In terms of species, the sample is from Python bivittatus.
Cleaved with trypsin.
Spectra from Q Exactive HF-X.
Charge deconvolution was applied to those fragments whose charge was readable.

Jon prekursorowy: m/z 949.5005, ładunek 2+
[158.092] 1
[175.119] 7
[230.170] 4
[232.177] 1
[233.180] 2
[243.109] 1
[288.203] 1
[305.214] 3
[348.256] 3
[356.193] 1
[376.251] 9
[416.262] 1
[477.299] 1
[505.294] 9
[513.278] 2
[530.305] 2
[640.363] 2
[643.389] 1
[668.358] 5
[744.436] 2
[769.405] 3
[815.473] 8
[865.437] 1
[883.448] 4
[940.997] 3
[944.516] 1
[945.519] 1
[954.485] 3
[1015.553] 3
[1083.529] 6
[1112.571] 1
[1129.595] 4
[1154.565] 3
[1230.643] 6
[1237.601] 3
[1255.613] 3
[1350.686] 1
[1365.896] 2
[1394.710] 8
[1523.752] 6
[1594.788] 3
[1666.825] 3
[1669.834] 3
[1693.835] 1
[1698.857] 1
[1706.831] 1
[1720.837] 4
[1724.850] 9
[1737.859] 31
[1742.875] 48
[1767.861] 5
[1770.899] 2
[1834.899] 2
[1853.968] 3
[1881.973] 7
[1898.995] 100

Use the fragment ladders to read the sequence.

Precursor: m/z 949.5005; charge: 2+; neutral mass: 1896.986 Da.

y-ion ladder, read starting at the C-terminus, from H2O plus a proton (19.018):
y1 175.119: +156.101 = R
y2 288.203: +113.084 = L/I
y3 416.262: +128.059 = Q
y4 530.305: +114.043 = N
y5 643.389: +113.084 = L/I
y6 744.436: +101.047 = T
y7 815.473: +71.037 = A
y8 944.516: +129.043 = E
y9 1015.553: +71.037 = A
y10 1129.595: +114.042 = N
y11 1230.643: +101.048 = T
Interval from the last y ion to the full peptide (MH+): 667.35 = a stretch of undetermined residues

The b-ion series, read from the N-terminus, with a start of 1.007 (one proton):
b1 376.251: +375.244 = A with the terminal +304.21
b2 505.294: +129.043 = E
b3 668.358: +163.064 = Y
b4 769.405: +101.047 = T
b5 883.448: +114.043 = N
b6 954.485: +71.037 = A
b7 1083.529: +129.044 = E
b8 1154.565: +71.036 = A
b9 1255.613: +101.048 = T

The matched sequence, (tmtpro)-AEYTNAEATINQLR, has a theoretical mass of 1896.987 Da. The ladders do not distinguish L from I.

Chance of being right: 0.99
Labelled peaks: 158.092 is y1-NH3; 175.119 is y1; 288.203 is y2; 305.214 is whole tag; 348.256 is a1; 356.193 is int INQ; 376.251 is b1; 416.262 is y3; 477.299 is a2; 505.294 is b2; 513.278 is y4-NH3; 530.305 is y4; 640.363 is a3; 643.389 is y5; 668.358 is b3; 744.436 is y6; 769.405 is b4; 815.473 is y7; 865.437 is b5-H2O; 883.448 is b5; 944.516 is y8; 954.485 is b6; 1015.553 is y9; 1083.529 is b7; 1112.571 is y10-NH3; 1129.595 is y10; 1154.565 is b8; 1230.643 is y11; 1237.601 is b9-H2O; 1255.613 is b9; 1350.686 is b10-H2O